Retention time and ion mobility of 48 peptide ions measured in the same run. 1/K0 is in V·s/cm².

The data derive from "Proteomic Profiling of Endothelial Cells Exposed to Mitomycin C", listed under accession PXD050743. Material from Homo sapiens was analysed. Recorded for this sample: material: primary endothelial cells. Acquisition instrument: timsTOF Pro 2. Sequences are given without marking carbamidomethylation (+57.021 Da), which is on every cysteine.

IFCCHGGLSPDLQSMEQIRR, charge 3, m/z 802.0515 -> 1/K0 1.026, RT 33.7 min
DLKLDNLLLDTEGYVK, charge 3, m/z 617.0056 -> 1/K0 0.878, RT 55.5 min
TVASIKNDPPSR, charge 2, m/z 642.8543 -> 1/K0 0.961, RT 8.5 min
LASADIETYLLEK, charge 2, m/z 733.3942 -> 1/K0 1.001, RT 46.7 min
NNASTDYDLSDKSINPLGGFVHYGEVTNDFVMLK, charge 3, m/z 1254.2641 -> 1/K0 1.194, RT 58.0 min
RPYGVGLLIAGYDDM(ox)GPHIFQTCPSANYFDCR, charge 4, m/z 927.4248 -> 1/K0 1.046, RT 54.4 min
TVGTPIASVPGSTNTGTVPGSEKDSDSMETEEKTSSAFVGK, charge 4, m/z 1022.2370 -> 1/K0 1.127, RT 32.1 min
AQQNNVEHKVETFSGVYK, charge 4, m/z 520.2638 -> 1/K0 0.814, RT 20.1 min
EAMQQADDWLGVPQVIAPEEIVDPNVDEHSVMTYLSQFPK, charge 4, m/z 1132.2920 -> 1/K0 1.203, RT 62.3 min
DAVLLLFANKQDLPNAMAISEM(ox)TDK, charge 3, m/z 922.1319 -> 1/K0 1.166, RT 57.1 min
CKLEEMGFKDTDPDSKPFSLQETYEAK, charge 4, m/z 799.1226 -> 1/K0 0.953, RT 34.1 min
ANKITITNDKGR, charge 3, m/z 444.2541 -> 1/K0 0.756, RT 7.4 min
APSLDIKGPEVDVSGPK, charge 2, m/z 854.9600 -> 1/K0 1.117, RT 30.8 min
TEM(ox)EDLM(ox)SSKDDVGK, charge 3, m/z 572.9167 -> 1/K0 0.858, RT 8.8 min
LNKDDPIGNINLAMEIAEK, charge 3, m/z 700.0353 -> 1/K0 0.864, RT 50.0 min
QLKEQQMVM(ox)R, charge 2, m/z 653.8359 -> 1/K0 0.976, RT 9.1 min
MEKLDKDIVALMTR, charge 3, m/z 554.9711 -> 1/K0 0.796, RT 39.7 min
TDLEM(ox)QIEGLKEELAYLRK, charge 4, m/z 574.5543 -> 1/K0 0.834, RT 55.4 min
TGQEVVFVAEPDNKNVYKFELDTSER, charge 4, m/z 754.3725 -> 1/K0 0.994, RT 41.3 min
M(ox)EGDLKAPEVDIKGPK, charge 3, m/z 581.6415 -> 1/K0 0.893, RT 20.8 min
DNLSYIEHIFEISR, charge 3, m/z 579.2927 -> 1/K0 0.824, RT 58.3 min
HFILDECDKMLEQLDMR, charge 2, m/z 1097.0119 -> 1/K0 1.231, RT 49.1 min
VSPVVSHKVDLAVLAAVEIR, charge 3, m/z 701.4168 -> 1/K0 0.994, RT 49.8 min
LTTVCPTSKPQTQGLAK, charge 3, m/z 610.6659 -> 1/K0 0.846, RT 15.4 min
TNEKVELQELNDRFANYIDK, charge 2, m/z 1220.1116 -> 1/K0 1.306, RT 40.4 min
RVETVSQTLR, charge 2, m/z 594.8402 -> 1/K0 0.939, RT 10.5 min
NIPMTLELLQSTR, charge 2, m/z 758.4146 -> 1/K0 1.031, RT 52.2 min
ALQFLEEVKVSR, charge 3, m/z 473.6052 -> 1/K0 0.814, RT 38.5 min
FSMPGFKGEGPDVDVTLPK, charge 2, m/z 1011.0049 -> 1/K0 1.174, RT 47.5 min
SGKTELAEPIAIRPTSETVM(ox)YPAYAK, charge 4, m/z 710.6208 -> 1/K0 1.001, RT 34.2 min
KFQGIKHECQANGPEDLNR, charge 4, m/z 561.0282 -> 1/K0 0.831, RT 10.5 min
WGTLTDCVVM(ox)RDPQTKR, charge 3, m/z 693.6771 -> 1/K0 0.943, RT 21.6 min
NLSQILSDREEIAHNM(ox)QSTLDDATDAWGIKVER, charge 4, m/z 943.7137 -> 1/K0 1.117, RT 47.6 min
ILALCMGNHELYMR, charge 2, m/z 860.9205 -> 1/K0 1.160, RT 40.9 min
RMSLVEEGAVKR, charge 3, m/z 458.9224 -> 1/K0 0.797, RT 12.5 min
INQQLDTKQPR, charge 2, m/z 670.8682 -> 1/K0 1.017, RT 8.3 min
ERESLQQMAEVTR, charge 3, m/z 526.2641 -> 1/K0 0.776, RT 19.7 min
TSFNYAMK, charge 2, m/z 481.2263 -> 1/K0 0.834, RT 17.7 min
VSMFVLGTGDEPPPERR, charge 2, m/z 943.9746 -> 1/K0 1.175, RT 35.2 min
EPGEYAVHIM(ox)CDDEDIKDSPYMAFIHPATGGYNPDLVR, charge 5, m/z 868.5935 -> 1/K0 1.113, RT 50.6 min
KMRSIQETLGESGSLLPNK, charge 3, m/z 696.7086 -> 1/K0 0.883, RT 52.9 min
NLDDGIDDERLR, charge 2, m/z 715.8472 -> 1/K0 1.022, RT 19.0 min
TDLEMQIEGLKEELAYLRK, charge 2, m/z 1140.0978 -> 1/K0 1.346, RT 55.4 min
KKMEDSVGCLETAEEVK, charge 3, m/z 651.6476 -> 1/K0 0.863, RT 18.0 min
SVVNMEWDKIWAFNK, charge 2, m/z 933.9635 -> 1/K0 1.131, RT 54.2 min
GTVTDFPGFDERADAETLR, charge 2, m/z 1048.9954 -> 1/K0 1.219, RT 36.9 min
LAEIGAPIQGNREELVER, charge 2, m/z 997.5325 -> 1/K0 1.215, RT 29.0 min
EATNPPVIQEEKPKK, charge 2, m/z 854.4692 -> 1/K0 1.079, RT 10.1 min